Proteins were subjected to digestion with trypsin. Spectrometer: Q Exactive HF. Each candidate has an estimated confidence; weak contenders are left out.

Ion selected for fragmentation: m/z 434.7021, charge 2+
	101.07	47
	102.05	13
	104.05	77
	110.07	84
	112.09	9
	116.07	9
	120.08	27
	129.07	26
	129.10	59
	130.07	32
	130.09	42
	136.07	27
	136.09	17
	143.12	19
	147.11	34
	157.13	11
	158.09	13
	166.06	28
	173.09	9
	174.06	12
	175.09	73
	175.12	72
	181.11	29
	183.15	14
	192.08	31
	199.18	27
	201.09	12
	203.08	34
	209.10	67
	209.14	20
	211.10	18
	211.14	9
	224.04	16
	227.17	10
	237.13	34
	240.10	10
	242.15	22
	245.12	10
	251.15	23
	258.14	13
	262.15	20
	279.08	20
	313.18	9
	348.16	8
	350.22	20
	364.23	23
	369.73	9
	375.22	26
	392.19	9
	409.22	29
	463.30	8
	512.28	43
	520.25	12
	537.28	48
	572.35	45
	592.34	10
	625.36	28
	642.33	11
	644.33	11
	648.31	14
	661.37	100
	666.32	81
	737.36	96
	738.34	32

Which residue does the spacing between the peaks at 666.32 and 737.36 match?
Observed 71.04, residue mass 71.04, matched to alanine (A).

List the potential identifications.
MAEQFSR
Assignment confidence: almost certain, 99%
Other contenders: -

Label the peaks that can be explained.
Imm-Q = 101.07 | Imm-E = 102.05 | Imm-M = 104.05 | Imm-R-NH3 = 112.09 | Imm-F = 120.08 | y1-NH3 = 158.09 | a2 = 175.09 | y1 = 175.12 | b2 = 203.08 | y2-NH3 = 245.12 | y2 = 262.15 | y3-NH3 = 392.19 | y3 = 409.22 | y4-NH3 = 520.25 | y4 = 537.28 | y5-H2O = 648.31 | y5 = 666.32 | y6 = 737.36
Apparently also in the isolation window: GALLHVEK/2 at m/z 433.76, with b2 = 129.07 | y1 = 147.11 | b3 = 242.15 | y3 = 375.22 | y4 = 512.28 | y5 = 625.36